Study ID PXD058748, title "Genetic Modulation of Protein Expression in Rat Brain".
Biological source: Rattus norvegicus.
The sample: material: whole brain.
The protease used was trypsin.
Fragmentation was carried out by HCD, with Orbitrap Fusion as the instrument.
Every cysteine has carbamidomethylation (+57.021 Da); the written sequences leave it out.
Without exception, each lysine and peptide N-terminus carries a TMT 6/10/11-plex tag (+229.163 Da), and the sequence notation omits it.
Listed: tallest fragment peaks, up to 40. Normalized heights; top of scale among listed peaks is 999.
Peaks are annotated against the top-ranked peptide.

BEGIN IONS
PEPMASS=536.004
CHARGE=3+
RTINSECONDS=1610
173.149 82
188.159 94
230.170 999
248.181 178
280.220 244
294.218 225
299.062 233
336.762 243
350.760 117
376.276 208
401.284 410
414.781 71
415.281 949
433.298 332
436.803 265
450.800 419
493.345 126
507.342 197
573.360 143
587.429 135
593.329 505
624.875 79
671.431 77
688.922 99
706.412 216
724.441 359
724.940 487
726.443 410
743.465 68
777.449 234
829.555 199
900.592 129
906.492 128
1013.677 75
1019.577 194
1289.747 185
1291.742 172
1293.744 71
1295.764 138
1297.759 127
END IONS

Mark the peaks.
y1 376.276 | y2 433.298 | y3 593.329 | y4 706.412 | y5 777.449 | y6 906.492 | y7 1019.577 | b1 587.429 | b1++ 294.218 | b2++ 350.760 | b3 829.555 | b3++ 415.281 | b4 900.592 | b4++ 450.800 | b5 1013.677 | b5++ 507.342 | cleaved tag 230.170

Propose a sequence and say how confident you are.
1. KLEALCGK, 0.99

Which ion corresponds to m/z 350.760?
The ion observed at m/z 350.760 is b2++. It represents the first 2 residues (KL), charge 2+.

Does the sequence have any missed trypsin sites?
1 left uncut: after K1.

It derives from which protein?
RCC1 and BTB domain-containing protein 1 (Rcbtb1, A6KHE8), residues 67 to 74.

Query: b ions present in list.
b1, b2, b3, b4 and b5.